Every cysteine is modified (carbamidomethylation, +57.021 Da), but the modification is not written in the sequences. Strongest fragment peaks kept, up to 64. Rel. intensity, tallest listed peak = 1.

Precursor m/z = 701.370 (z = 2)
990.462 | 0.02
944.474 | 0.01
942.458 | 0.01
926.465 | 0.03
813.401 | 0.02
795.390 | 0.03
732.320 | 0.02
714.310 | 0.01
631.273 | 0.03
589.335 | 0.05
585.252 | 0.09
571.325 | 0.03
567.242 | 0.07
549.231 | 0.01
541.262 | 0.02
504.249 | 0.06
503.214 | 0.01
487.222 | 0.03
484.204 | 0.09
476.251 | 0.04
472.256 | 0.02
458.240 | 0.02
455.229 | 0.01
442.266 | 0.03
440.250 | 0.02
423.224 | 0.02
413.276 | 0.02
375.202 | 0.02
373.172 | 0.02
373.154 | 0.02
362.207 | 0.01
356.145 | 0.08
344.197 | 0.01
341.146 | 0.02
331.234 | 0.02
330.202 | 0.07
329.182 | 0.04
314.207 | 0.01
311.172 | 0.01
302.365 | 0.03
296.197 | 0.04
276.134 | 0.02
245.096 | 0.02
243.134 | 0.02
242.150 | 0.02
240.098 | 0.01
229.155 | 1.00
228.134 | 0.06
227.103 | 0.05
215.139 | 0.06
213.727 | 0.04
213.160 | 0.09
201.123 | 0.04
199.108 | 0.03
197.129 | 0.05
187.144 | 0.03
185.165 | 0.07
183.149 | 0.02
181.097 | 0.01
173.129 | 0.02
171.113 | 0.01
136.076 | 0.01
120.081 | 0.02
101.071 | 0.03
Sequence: ITVQFPEEQTPL 99%
Modified residues: none | Intensity explained: 74% | Protein match: NADH-quinone oxidoreductase subunit I (nuoI, Q5ZRU6) | Protein positions: 36-47 | Measured neutral mass: 1400.725 Da
Marked peaks:
101.071  Q immonium
120.081  F immonium
171.113  int. TP-CO
173.129  int. TV-CO
181.097  int. TP-H2O
187.144  a2
197.129  b2-H2O
199.108  int. TP
201.123  int. TV
215.139  b2
227.103  int. PE
228.134  int. VQ
229.155  y2
276.134  int. QF
296.197  b3-H2O
311.172  int. TVQ-H2O
314.207  b3
329.182  int. TVQ
330.202  y3
356.145  int. PEE
375.202  int. VQF
440.250  y4-H2O
442.266  b4
472.256  int. VQFP
476.251  int. TVQF
484.204  int. PEEQ
503.214  int. FPEE
571.325  b5-H2O
585.252  int. PEEQT
589.335  b5
795.390  y7-H2O
813.401  y7
926.465  b8-H2O
942.458  y8-H2O
944.474  b8

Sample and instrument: The specimen is from Legionella pneumophila. Digestion enzyme: trypsin. Spectra were acquired by HCD fragmentation; the instrument was Q Exactive.